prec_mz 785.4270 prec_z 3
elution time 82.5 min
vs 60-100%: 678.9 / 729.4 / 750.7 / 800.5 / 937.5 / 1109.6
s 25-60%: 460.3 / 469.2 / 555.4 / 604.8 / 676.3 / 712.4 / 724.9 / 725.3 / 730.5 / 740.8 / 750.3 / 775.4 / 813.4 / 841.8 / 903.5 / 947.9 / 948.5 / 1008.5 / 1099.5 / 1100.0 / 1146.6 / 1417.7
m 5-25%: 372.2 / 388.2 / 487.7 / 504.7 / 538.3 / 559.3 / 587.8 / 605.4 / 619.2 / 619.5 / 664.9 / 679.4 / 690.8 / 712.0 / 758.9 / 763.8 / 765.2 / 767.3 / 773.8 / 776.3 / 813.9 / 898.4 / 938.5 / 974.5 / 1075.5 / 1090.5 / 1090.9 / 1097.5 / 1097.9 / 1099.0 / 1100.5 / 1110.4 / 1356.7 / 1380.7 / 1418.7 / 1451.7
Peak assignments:
m/z 460.3: y3 +WVR
m/z 559.3: y4 +V
m/z 729.4: y6 +GL
m/z 800.5: y7 +A
m/z 937.5: y8 +H
m/z 1008.5: y9 +A
m/z 504.7: y9²⁺
m/z 1109.6: y10 +T
m/z 555.4: y10²⁺
m/z 604.8: y11²⁺ +V
m/z 1380.7: y13 +GD
m/z 690.8: y13²⁺
m/z 1451.7: y14 +A
m/z 619.2: b3 +(+304.21)-AGW
m/z 676.3: b4 +G
m/z 775.4: b5 +V
m/z 903.5: b6 +Q
m/z 974.5: b7 +A
m/z 1146.6: b9 +GD
m/z 1417.7: b12 +VTA
m/z 813.4: b14²⁺ +HA
m/z 841.8: b15²⁺ +G
m/z 898.4: b16²⁺ +L
m/z 948.5: b17²⁺ +V
m/z 1090.5: b19²⁺ +WV
m/z 712.4: y6-NH3
m/z 664.9: b11-H2O²⁺
m/z 730.5: y6 isotope
m/z 776.3: b5 isotope
m/z 938.5: y8 isotope
m/z 1110.4: y10 isotope
m/z 1418.7: b12 isotope
Top candidate: (+304.21)-AGWGVQAGDVTAHAGLVWVR
Est. probability: 99%
Modified residues: a TMTpro tag on the N-terminus
Theoretical neutral mass: 2353.2616 Da
Precursor error: -1.0 ppm
Share of listed intensity explained: 57%
Cleavages seen: 15 of 19
Protein's organism: Streptomyces formicae
Order not shown by the fragments: A1-W3, G8-D9, W18-V19

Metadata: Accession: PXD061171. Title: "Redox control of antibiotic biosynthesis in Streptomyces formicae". The sample is from Streptomyces formicae. The sample: material: whole-cell biomass; medium: SFM agar; time: 5 days growth. The sample was digested using trypsin. Spectra were acquired by CID fragmentation; the instrument was Orbitrap Eclipse. The fragment scans are low resolution (about ±0.5 m/z).